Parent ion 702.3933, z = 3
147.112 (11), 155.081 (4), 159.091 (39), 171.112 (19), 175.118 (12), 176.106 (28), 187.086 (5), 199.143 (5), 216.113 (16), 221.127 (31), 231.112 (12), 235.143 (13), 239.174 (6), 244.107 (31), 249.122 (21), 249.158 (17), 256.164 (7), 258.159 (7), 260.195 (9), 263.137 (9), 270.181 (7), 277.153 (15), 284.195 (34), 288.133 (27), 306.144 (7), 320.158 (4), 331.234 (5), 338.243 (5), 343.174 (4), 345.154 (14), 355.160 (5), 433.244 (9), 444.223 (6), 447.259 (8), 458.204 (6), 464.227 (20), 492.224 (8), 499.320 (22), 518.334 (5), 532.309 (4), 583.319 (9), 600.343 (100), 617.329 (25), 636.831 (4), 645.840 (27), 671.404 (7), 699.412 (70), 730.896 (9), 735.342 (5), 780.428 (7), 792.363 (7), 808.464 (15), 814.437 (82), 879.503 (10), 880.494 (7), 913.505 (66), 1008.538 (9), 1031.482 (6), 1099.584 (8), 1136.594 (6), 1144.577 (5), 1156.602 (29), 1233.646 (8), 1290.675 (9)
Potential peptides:
#1 GILYVVGIGPGAEAHATPAALK - 0.99
Modified residues: none
Chemical formula: C97H157N25O27
Precursor mass error: -4.7 ppm
Explained intensity: 25%
Bonds covered: 16 of 21
Taxon: Nitrospira moscoviensis
Precursor neutral mass: 2104.158 Da
Residues whose order the peaks leave open: G1-I2, G7-I8, G11-A12, A16-T17, P18-A19
Peak annotations: 284.195: b3+, 645.840: y14++, 617.329: y13++, 499.320: y5+, 171.112: b2+, 808.464: y8+, 147.112: y1+, 879.503: y9+, 1290.675: y14+, 1008.538: y10+, 260.195: y2+, 730.896: y16++, 1233.646: y13+, 447.259: b4+, 270.181: internal-VGI, 780.428: y17++, 671.404: y7+, 256.164: internal-VVG, 1136.594: y12+, 331.234: y3+, 355.160: internal-PGAE, 636.831: y14-H2O++
Likely interfering peptide: FTGWVDVPLSQR, 2+, precursor 702.86. Ions: 175.118: y1+, 249.122: b2+, 306.144: b3+, 492.224: b4+, 600.343: y5+, 699.412: y6+, 814.437: y7+, 913.505: y8+, 1099.584: y9+, 1156.602: y10+

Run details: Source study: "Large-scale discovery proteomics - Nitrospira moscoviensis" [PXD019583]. Origin (species): Nitrospira moscoviensis. Recorded for this sample: run type: fraction series; strain: M-1; genome: NZ_CP011801.1; material: cells; medium: NOB mineral salts medium with nitrite; setting: membrane bioreactor, steady state; extract: soluble protein fraction, high pH reversed-phase fractionated; fraction: high pH fraction 7. The enzyme used for digestion was trypsin. Instrument: Q Exactive.